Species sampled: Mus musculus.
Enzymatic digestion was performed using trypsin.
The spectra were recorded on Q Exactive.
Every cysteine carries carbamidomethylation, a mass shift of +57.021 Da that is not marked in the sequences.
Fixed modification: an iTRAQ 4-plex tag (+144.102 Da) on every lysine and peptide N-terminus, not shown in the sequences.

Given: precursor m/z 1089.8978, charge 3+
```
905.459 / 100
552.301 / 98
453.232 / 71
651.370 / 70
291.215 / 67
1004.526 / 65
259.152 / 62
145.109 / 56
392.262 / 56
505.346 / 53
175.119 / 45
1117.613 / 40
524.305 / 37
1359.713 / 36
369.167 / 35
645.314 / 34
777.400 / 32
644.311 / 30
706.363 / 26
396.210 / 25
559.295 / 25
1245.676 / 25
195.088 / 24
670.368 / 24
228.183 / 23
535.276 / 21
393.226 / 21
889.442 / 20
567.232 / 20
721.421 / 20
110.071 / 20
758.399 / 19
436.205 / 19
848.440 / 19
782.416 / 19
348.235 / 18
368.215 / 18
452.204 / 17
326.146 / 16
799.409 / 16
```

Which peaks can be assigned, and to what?
175.119 = y1 | 559.295 = y6 | 706.363 = y7 | 777.400 = y8 | 848.440 = y9 | 905.459 = y10 | 1004.526 = y11 | 1117.613 = y12 | 1245.676 = y13 | 1359.713 = y14 | 259.152 = b1 | 396.210 = b2 | 453.232 = b3 | 552.301 = b4 | 651.370 = b5 | 782.416 = b6 | 436.205 = b3-17 | 535.276 = b4-17 | 889.442 = b14-18^2+ | 368.215 = a2 | 524.305 = a4 | 195.088 = int(HG) | 393.226 = int(HGVV) | 670.368 = int(PDANK) | 799.409 = int(PDANKE) | 110.071 = imm H | 145.109 = tag ion

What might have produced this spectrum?
NHGVVMPDANKENTLNQLVGAAFGAAGQR
Confidence: 0.99